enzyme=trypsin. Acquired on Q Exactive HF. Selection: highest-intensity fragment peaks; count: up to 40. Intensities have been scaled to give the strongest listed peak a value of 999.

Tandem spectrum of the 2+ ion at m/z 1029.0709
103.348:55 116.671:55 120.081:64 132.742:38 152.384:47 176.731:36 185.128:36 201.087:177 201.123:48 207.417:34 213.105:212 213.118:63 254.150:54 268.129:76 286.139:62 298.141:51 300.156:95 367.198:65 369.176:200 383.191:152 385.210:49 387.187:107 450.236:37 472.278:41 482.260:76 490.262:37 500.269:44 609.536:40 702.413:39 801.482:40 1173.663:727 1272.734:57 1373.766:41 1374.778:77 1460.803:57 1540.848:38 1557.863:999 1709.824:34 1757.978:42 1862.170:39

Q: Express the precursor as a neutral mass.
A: 2056.127 Da, calculated as (m/z − 1.00728) × 2.

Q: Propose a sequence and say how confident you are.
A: AEVSLPSTVPFQVVIESVR
Conf.: 0.99
Close rivals: none in contention

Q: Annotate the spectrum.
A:
  490.262 y4
  702.413 y6
  801.482 y7
  1173.663 y10
  1272.734 y11
  1373.766 y12
  1460.803 y13
  1557.863 y14
  1757.978 y16
  201.087 b2
  300.156 b3
  387.187 b4
  500.269 b5
  1540.848 y14-NH3
  369.176 b4-H2O
  482.260 b5-H2O
  472.278 a5
  201.123 int. SL
  268.129 int. PST-H2O
  286.139 int. PST
  385.210 int. SLPS
  120.081 imm(F)

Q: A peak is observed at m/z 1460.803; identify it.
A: It is y13 at m/z 1460.803: the last 13 residues (STVPFQVVIESVR), charge 1+.

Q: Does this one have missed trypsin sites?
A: Zero missed sites.